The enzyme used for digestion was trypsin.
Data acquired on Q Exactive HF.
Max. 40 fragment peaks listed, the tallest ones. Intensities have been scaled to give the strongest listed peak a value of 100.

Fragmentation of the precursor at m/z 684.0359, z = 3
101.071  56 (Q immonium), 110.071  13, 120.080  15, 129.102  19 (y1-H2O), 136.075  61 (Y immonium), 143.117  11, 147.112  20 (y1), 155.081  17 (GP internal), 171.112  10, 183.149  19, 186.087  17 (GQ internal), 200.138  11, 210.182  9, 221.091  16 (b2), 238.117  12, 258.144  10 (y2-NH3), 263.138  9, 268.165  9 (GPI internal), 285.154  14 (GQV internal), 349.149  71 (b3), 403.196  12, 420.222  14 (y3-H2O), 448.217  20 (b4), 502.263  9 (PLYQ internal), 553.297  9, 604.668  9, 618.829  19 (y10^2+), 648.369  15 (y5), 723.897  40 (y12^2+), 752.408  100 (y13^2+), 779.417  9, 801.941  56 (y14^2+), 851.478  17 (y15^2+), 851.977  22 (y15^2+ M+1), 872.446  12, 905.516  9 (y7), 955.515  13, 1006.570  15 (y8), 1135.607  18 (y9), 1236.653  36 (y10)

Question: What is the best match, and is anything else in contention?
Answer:
- YGQVVGPITETTRPLYQK | 0.99

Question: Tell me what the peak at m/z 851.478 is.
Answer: Ion y15^2+ is the peak at m/z 851.478: the last 15 residues (VVGPITETTRPLYQK), charge 2+.

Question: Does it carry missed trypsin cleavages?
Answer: None.